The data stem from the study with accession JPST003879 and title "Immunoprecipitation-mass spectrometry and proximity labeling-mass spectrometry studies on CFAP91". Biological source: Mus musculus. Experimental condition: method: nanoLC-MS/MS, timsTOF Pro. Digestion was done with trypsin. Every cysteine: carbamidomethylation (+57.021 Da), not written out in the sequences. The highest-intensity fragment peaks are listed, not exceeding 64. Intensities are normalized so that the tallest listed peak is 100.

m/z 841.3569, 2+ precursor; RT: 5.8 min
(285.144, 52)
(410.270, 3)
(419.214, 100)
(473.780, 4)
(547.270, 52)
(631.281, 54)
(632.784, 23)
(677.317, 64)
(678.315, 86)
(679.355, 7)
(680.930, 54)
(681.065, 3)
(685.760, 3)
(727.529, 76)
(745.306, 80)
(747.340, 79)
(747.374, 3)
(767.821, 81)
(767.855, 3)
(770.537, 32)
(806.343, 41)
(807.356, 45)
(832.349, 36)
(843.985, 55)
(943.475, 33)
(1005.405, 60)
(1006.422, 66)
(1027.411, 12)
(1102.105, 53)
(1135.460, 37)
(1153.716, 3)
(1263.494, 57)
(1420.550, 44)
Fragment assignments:
* 806.343 = y7
* 1006.422 = y9 +AE
* 1135.460 = y10 +E
* 767.821 = y14^2
* 1005.405 = b9
* 1420.550 = y13-17
* 832.349 = precursor-18^2
Suggested sequence: FPSSQEAEEASSCPR (prob. 90%)
Mods: only the fixed ones | Calculated monoisotopic mass: 1680.7050 Da | Precursor mass error: -3.4 ppm | Share of listed intensity explained: 26% | Backbone bonds with an ion: 5 of 14 | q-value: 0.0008 | Protein: Tesmin (Tesmin, Q9WTJ6) | Precursor neutral mass: 1680.699 Da | Order taken from the database: P2-Q5, A7-E8, A10-R15